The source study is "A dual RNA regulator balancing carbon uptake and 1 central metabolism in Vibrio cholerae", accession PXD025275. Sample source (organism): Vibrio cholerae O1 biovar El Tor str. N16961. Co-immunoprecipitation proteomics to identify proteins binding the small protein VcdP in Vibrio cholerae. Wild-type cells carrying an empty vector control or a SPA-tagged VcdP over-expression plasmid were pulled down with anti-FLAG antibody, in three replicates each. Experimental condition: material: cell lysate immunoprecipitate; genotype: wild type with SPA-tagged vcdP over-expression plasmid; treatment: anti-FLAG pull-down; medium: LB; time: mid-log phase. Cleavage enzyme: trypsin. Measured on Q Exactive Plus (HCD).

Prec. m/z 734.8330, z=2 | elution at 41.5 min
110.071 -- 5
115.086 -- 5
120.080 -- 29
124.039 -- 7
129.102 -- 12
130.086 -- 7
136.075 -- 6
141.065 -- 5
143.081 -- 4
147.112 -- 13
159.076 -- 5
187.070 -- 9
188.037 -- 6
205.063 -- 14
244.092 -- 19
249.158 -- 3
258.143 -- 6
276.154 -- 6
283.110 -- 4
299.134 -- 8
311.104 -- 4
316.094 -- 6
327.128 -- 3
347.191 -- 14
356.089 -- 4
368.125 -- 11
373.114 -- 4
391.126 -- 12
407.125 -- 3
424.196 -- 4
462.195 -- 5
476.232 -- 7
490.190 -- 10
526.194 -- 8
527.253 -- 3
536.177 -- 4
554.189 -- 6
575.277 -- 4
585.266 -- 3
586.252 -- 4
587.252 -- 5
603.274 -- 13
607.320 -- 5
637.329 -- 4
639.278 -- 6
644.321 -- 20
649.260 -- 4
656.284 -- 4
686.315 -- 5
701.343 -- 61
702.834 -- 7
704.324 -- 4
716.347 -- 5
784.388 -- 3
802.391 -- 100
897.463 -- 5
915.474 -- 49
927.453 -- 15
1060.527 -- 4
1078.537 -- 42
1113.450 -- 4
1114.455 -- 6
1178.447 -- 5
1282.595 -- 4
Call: GEGM(ox)YLTGPAEAEK
ID confidence: 99%
Mods: oxidation on M4; Chemical formula: C62H97N15O24S; Calculated monoisotopic mass: 1467.6552 Da; Intensity explained: 74%; Backbone bonds with an ion: 11 of 13; From protein: DNA-directed RNA polymerase subunit beta' (rpoC, Q9KV29); Location: 522-535; Organism: Vibrio cholerae
Labelled peaks: [(129.10, "y1-H2O"), (130.09, "y1-NH3"), (136.08, "Imm-Y"), (147.11, "y1"), (159.08, "a2"), (187.07, "b2"), (205.06, "internal GM(ox)"), (244.09, "b3"), (258.14, "y2-H2O"), (276.15, "y2"), (283.11, "internal M(ox)Y-CO"), (311.10, "internal M(ox)Y"), (327.13, "b4-CH4SO"), (347.19, "y3"), (368.13, "internal GM(ox)Y"), (373.11, "b4-H2O"), (391.13, "b4"), (476.23, "y4"), (490.19, "b5-CH4SO"), (526.19, "a5"), (536.18, "b5-H2O"), (554.19, "b5"), (603.27, "b6-CH4SO"), (644.32, "y6"), (649.26, "b6-H2O"), (701.34, "y7"), (702.83, "precursor-CH4SO++"), (704.32, "b7-CH4SO"), (802.39, "y8"), (897.46, "y9-H2O"), (915.47, "y9"), (1060.53, "y10-H2O"), (1078.54, "y10"), (1282.60, "y12")]